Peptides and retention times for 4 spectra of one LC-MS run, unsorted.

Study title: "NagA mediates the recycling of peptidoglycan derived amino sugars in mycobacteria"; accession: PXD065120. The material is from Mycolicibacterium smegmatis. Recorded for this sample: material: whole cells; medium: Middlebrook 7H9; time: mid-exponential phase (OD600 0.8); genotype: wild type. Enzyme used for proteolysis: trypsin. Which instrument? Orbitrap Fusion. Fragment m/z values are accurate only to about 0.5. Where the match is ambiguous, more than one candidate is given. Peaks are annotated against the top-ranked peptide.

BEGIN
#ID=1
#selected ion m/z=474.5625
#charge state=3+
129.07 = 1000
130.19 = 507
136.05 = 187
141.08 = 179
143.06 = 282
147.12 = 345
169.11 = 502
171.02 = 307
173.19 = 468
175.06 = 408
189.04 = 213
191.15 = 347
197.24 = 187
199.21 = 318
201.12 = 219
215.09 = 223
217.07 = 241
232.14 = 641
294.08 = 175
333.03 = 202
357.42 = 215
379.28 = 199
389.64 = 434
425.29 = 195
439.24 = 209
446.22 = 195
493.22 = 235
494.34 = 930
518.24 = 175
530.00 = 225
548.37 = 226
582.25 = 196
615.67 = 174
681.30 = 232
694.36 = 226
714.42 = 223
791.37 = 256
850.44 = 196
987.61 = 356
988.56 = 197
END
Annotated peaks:
| m/z | ion |
|---|---|
| 147.12 | y1 +K |
| 294.08 | y2 +F |
| 791.37 | y6 |
| 446.22 | y7 2+ +V |
| 987.61 | y8 +P |
| 494.34 | y8 2+ |
| 530.00 | y9 2+ +A |
| 217.07 | b2 +TD |
| 129.07 | y1-H2O |
| 189.04 | a2 |
| 988.56 | y8 13C |
Ranking:
1) TDM[Oxidation]APVDRPEFK, 99%
Recorded at 28.4 min

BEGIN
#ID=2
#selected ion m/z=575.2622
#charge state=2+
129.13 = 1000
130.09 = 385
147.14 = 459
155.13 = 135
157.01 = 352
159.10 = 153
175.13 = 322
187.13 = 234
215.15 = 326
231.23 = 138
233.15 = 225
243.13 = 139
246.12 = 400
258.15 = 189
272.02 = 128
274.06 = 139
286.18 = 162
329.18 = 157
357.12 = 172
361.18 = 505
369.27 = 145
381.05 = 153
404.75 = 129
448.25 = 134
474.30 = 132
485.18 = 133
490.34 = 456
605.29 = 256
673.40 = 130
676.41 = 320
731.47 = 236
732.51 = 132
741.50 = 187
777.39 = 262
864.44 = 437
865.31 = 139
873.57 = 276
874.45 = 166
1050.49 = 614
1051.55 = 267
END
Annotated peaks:
| m/z | ion |
|---|---|
| 175.13 | y1 +R |
| 361.18 | y2 +W |
| 490.34 | y3 +E |
| 605.29 | y4 +D |
| 676.41 | y5 +A |
| 777.39 | y6 +T |
| 864.44 | y7 +S |
| 1050.49 | y9 +GE |
| 157.01 | b2 +VG |
| 286.18 | b3 +E |
| 474.30 | b5 +ST |
| 129.13 | a2 |
| 258.15 | a3 |
| 159.10 | immonium W |
| 865.31 | y7 13C |
| 1051.55 | y9 13C |
Ranking:
1) VGESTADEWR, 99%
Recorded at 31.5 min

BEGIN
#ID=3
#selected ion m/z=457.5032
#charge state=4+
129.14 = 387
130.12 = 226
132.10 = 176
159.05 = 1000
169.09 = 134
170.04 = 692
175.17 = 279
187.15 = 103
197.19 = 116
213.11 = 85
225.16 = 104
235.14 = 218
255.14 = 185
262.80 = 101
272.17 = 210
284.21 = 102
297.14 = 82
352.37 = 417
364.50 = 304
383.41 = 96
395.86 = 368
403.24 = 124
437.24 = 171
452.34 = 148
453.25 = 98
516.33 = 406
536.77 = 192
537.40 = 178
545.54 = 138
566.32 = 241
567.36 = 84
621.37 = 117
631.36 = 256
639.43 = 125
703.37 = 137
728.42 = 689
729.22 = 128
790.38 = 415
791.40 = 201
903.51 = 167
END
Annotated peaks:
| m/z | ion |
|---|---|
| 175.17 | y1 +R |
| 437.24 | y3 +YV |
| 566.32 | y4 +E |
| 703.37 | y5 +H |
| 352.37 | y5 2+ |
| 790.38 | y6 +S |
| 395.86 | y6 2+ |
| 903.51 | y7 +L |
| 545.54 | y8 2+ +W |
| 639.43 | b7 |
| 631.36 | b12 2+ |
| 621.37 | b7-H2O |
| 159.05 | immonium W |
| 567.36 | y4 13C |
| 791.40 | y6 13C |
Ranking:
1) GGIKPVSVWLSHEYVR, 99%
Recorded at 54.9 min

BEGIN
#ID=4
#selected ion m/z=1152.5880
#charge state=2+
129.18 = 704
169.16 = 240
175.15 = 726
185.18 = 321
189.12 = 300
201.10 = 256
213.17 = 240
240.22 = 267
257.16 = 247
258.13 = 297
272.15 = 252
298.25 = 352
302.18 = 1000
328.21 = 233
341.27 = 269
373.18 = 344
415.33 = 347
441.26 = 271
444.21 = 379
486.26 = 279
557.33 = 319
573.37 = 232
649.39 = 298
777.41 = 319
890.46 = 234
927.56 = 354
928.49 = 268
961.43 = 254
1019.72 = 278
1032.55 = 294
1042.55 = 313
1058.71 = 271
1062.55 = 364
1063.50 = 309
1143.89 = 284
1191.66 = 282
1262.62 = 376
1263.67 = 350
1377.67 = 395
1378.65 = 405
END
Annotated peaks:
| m/z | ion |
|---|---|
| 175.15 | y1 +R |
| 649.39 | y6 |
| 777.41 | y7 +Q |
| 890.46 | y8 +L |
| 961.43 | y9 +A |
| 1062.55 | y10 +T |
| 1191.66 | y11 +E |
| 1262.62 | y12 +A |
| 1377.67 | y13 +D |
| 1058.71 | y20 2+ |
| 189.12 | b2 +GM |
| 302.18 | b3 +L |
| 415.33 | b4 +L |
| 486.26 | b5 +A |
| 557.33 | b6 +A |
| 927.56 | b9 +EKL |
| 1042.55 | b10 +D |
| 272.15 | y2-NH3 |
| 1143.89 | parent-H2O 2+ |
| 928.49 | b9 13C |
| 1063.50 | y10 13C |
| 1263.67 | y12 13C |
| 1378.65 | y13 13C |
Ranking:
1) GMLLAAEKLDAETALQTGMANR, 99%
Recorded at 79.5 min